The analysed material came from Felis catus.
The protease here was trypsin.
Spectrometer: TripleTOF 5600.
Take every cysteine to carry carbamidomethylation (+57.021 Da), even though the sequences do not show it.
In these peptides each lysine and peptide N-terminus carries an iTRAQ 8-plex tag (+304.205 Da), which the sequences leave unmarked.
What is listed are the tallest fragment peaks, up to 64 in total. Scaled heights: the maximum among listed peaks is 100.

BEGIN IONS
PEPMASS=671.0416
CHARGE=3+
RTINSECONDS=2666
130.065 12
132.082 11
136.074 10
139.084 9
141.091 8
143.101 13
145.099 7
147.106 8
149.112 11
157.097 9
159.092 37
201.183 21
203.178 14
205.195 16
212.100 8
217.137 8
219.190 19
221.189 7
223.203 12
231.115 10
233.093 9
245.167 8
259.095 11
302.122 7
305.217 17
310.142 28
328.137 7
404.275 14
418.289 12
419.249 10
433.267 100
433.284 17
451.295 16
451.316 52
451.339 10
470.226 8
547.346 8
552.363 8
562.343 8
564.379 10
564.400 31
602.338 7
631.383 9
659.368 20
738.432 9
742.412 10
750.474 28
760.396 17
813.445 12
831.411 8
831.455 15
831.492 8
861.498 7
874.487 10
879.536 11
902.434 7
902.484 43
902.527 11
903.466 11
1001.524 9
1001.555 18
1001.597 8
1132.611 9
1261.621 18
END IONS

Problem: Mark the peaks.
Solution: 451.316 = y1; 564.400 = y2; 750.474 = y3; 879.536 = y4; 433.267 = b1; 659.368 = b3; 831.455 = b5; 902.484 = b6; 1001.555 = b7; 1132.611 = b8; 1261.621 = b9; 861.498 = y4-H2O; 742.412 = b4-H2O; 813.445 = b5-H2O; 631.383 = a3; 874.487 = a6; 231.115 = internal VM; 159.092 = imm. W

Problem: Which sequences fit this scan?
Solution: QPETAAVMEWLK
Confidence in the match: secure, 99%
Lower-ranked matches: none close

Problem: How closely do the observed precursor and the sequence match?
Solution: The calculated m/z is 671.0429, so the error is -2.0 ppm.

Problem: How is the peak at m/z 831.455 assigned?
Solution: For m/z 831.455, the assignment is b5: the first 5 residues (QPETA), charge 1+.

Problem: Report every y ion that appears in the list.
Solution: y1, y2, y3 and y4.

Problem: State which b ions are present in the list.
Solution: b1, b3, b5, b6, b7, b8 and b9.